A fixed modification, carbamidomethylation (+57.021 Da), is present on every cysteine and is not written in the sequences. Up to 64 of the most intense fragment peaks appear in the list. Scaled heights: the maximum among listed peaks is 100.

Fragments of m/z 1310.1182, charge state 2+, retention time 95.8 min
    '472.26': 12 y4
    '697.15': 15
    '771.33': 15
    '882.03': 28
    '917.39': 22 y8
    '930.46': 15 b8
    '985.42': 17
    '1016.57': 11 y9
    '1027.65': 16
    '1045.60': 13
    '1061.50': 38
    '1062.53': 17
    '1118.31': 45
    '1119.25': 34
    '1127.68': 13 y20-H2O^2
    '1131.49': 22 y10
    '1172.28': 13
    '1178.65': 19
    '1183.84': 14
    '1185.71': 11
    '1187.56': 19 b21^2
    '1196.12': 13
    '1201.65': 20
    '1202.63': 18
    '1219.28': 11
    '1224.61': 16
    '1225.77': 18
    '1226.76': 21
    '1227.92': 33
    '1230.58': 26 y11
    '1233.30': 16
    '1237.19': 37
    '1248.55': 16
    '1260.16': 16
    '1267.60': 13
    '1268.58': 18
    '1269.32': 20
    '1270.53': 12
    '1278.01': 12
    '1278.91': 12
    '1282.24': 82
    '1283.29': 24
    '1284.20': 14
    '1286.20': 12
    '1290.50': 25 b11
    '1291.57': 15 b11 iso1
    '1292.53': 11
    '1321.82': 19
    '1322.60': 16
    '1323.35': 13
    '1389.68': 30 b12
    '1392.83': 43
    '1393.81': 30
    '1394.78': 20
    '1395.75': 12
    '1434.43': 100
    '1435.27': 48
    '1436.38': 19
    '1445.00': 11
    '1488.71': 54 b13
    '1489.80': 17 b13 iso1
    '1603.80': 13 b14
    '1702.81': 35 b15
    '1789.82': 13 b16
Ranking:
1. M[Oxidation]ISRTPEVTCVVVDVSQDDPEVQ, very likely, 90%
Mods: oxidation on M1 | Mass error: +0.6 ppm | Intensity explained: 24%

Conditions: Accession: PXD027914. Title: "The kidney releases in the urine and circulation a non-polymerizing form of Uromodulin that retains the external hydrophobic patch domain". The biological source of the sample is Homo sapiens. Sample conditions: method: Orbitrap Fusion Lumos, chymotrypsin digest, CID. Proteins were digested with chymotrypsin. Fragmentation by CID. Fragment m/z values are accurate only to about 0.5.